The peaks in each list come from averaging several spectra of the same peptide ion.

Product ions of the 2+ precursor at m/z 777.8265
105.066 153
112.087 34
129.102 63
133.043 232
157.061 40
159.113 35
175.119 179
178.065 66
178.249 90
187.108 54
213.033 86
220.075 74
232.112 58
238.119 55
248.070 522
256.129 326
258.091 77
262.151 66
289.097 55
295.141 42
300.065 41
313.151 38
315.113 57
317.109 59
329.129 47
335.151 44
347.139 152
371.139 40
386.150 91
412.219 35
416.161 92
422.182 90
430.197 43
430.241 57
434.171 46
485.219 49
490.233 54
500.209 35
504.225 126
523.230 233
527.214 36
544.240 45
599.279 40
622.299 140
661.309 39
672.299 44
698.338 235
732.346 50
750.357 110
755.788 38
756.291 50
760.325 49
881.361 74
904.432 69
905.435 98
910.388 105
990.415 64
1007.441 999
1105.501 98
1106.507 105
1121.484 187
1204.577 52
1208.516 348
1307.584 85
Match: SC(cam)VSNPC(cam)QVTC(cam)SR
How sure: very strong
Modifications: carbamidomethylation on C2, carbamidomethylation on C7 and carbamidomethylation on C11 | Calculated monoisotopic mass: 1553.6385 Da | Matched intensity: 63% | Stretches of unproven order: S1-C2
Assignments: 175.119 is y1, 262.151 is y2, 422.182 is y3, 523.230 is y4, 622.299 is y5, 750.357 is y6, 910.388 is y7, 1007.441 is y8, 504.225 is y8^2+, 1121.484 is y9, 1208.516 is y10, 1307.584 is y11, 248.070 is b2, 347.139 is b3, 434.171 is b4, 732.346 is y6-H2O, 990.415 is y8-NH3, 329.129 is b3-H2O, 416.161 is b4-H2O, 220.075 is a2, 159.113 is internal VS-CO, 187.108 is internal VS, 258.091 is internal PC(cam), 289.097 is internal C(cam)Q, 386.150 is internal PC(cam)Q, 485.219 is internal PC(cam)QV, 112.087 is R-NH3 immonium, 133.043 is C(cam) immonium

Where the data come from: Sample from Homo sapiens. Fragmentation = HCD.